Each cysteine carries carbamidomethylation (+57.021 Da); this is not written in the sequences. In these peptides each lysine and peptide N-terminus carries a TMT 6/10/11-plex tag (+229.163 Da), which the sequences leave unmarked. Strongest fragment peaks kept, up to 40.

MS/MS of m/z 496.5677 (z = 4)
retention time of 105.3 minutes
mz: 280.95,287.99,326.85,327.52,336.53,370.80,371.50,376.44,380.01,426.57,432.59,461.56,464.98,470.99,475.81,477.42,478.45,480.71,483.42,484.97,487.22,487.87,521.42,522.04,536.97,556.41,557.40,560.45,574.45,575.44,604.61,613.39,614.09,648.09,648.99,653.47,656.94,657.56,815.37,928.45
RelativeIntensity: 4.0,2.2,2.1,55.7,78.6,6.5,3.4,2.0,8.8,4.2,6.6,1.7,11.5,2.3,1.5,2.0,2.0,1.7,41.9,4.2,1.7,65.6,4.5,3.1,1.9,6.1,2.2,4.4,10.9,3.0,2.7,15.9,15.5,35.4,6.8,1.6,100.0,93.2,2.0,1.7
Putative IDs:
  KLLLDPSSPPTK (prob. 99%)
Mods: only the fixed ones
Intensity explained: 42%
Backbone bonds with an ion: 4 of 11
Taxon: Homo sapiens
Assigned peaks: 477.42: y2, 574.45: y3, 287.99: y3(2+), 336.53: y4(2+), 380.01: y5(2+), 613.39: b7(2+), 656.94: b8(2+), 556.41: y3-H2O, 648.09: b8-H2O(2+), 575.44: y3 13C

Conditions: Organism: Homo sapiens. OCI-AML3 cells treated with inhibitors and metabolically labelled with 17-octadecynoic acid (17-ODYA); click-chemistry enrichment of palmitoylated proteins, digestion, likely isobaric multiplexing; Orbitrap Fusion/Fusion Lumos LC-MS/MS. Experimental condition: strain: OCI-AML3; material: cells. Proteins were cut into peptides with trypsin. For these spectra the fragmentation method was CID. Fragment m/z values are accurate only to about 0.5.